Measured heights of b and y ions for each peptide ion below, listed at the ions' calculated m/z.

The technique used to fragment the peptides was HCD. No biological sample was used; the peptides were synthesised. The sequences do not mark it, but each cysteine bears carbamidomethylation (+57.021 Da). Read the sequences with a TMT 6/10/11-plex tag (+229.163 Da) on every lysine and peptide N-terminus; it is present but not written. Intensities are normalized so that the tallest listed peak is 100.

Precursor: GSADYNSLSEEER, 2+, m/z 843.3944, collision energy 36
175.119 / 64 (y1)
287.192 / 16 (b1)
304.162 / 56 (y2)
374.224 / 18 (b2)
433.204 / 24 (y3)
445.261 / 13 (b3)
560.288 / 100 (b4)
562.247 / 5 (y4)
649.279 / 11 (y5)
723.351 / 21 (b5)
762.363 / 8 (y6)
837.394 / 29 (b6)
849.395 / 11 (y7)
924.426 / 33 (b7)
963.438 / 10 (y8)
1037.510 / 13 (b8)
1124.542 / 8 (b9)
1126.501 / 60 (y9)
1241.528 / 8 (y10)
1253.585 / 11 (b10)
1312.565 / 6 (y11)
1382.627 / 9 (b11)
1399.597 / 6 (y12)
1511.670 / 16 (b12)

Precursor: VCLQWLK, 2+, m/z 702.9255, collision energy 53
329.239 / 100 (b1)
376.276 / 42 (y1)
489.269 / 84 (b2)
489.360 / 18 (y2)
602.353 / 19 (b3)
675.439 / 4 (y3)
730.412 / 16 (b4)
803.498 / 1 (y4)

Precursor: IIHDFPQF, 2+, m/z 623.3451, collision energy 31
166.086 / 2 (y1)
294.145 / 6 (y2)
343.254 / 10 (b1)
354.716 / 52 (b4++)
391.198 / 54 (y3)
428.250 / 37 (b5++)
456.338 / 17 (b2)
476.776 / 18 (b6++)
538.266 / 5 (y4)
540.806 / 19 (b7++)
593.397 / 13 (b3)
708.424 / 100 (b4)
855.493 / 78 (b5)
952.545 / 16 (b6)
1080.604 / 2 (b7)

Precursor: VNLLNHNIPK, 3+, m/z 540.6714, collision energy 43
237.168 / 2 (y2++)
329.239 / 10 (b1)
376.276 / 27 (y1)
443.282 / 32 (b2)
460.779 / 9 (b6++)
473.328 / 100 (y2)
517.801 / 6 (b7++)
556.366 / 41 (b3)
586.413 / 7 (y3)
669.450 / 31 (b4)
700.456 / 3 (y4)
783.493 / 50 (b5)
920.552 / 1 (b6)

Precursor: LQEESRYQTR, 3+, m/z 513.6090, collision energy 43
175.119 / 58 (y1)
276.167 / 18 (y2)
343.254 / 51 (b1)
362.198 / 4 (y5++)
404.225 / 25 (y3)
405.714 / 100 (y6++)
470.236 / 19 (y7++)
471.313 / 54 (b2)
486.769 / 16 (b6++)
534.757 / 4 (y8++)
567.289 / 48 (y4)
568.301 / 17 (b7++)
598.786 / 10 (y9++)
600.355 / 44 (b3)
632.330 / 9 (b8++)
682.854 / 12 (b9++)
729.398 / 23 (b4)
816.430 / 4 (b5)

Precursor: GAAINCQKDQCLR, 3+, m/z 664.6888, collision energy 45
175.119 / 64 (y1)
287.192 / 26 (b1)
288.203 / 12 (y2)
358.229 / 55 (b2)
429.266 / 100 (b3)
448.234 / 9 (y3)
542.350 / 38 (b4)
576.292 / 80 (y4)
651.374 / 2 (b8++)
656.393 / 29 (b5)
668.837 / 1 (y8++)
691.319 / 11 (y5)
708.887 / 10 (b9++)
725.858 / 2 (y9++)
772.916 / 2 (b10++)
816.424 / 8 (b6)
909.474 / 3 (b12++)
944.482 / 8 (b7)
1048.577 / 3 (y6)
1176.636 / 2 (y7)
1336.666 / 2 (y8)
1450.709 / 4 (y9)

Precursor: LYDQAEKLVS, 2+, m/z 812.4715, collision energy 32
343.254 / 30 (b1)
506.318 / 13 (b2)
621.345 / 69 (b3)
653.874 / 53 (b7++)
675.460 / 16 (y4)
710.416 / 95 (b8++)
749.403 / 12 (b4)
759.950 / 100 (b9++)
804.503 / 12 (y5)
820.440 / 12 (b5)
875.540 / 11 (y6)
949.483 / 20 (b6)
1003.599 / 41 (y7)
1118.625 / 19 (y8)
1281.689 / 29 (y9)

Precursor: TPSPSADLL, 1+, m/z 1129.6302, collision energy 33
245.186 / 1 (y2)
331.218 / 100 (b1)
428.271 / 2 (b2)
515.303 / 58 (b3)
615.335 / 47 (y6)
699.387 / 14 (b5)
702.367 / 5 (y7)
770.425 / 13 (b6)
799.420 / 40 (y8)
885.452 / 77 (b7)
998.536 / 16 (b8)

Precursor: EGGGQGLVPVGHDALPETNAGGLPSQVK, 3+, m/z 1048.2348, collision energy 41
359.213 / 17 (b1)
376.276 / 51 (y1)
416.234 / 6 (b2)
473.256 / 7 (b3)
475.344 / 22 (y2)
530.277 / 9 (b4)
603.403 / 8 (y3)
658.336 / 20 (b5)
659.359 / 7 (b12++)
690.435 / 4 (y4)
715.357 / 74 (b6)
716.873 / 23 (b13++)
752.391 / 9 (b14++)
787.488 / 68 (y5)
808.933 / 2 (b15++)
828.441 / 100 (b7)
927.510 / 81 (b8)
957.593 / 4 (y7)
1014.615 / 8 (y8)
1024.562 / 2 (b9)
1085.652 / 4 (y9)
1123.631 / 8 (b10)
1180.652 / 5 (b11)
1199.695 / 2 (y10)
1300.742 / 2 (y11)
1432.738 / 2 (b13)
1526.838 / 3 (y13)

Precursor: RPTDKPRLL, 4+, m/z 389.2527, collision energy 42
132.102 / 10 (y1)
193.639 / 22 (b1++)
242.166 / 1 (b2++)
245.186 / 4 (y2)
249.674 / 4 (y4++)
292.690 / 7 (b3++)
350.203 / 100 (b4++)
352.890 / 17 (b5+++)
386.271 / 9 (b1)
390.247 / 2 (y8+++)
401.287 / 4 (y3)
428.303 / 21 (y5++)
437.275 / 3 (b7+++)
485.816 / 11 (y6++)
498.340 / 34 (y4)
528.832 / 5 (b5++)
536.340 / 7 (y7++)
577.358 / 4 (b6++)
584.372 / 3 (b3)
584.866 / 7 (y8++)

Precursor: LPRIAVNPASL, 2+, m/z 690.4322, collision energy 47
132.102 / 22 (y1)
219.134 / 26 (y2)
290.171 / 2 (y3)
343.254 / 100 (b1)
387.224 / 12 (y4)
390.768 / 36 (b5++)
440.307 / 21 (b2)
497.324 / 77 (b7++)
545.850 / 33 (b8++)
581.369 / 4 (b9++)
596.408 / 10 (b3)
709.492 / 4 (b4)
780.529 / 11 (b5)
879.598 / 7 (b6)
993.641 / 30 (b7)
1037.610 / 7 (y10)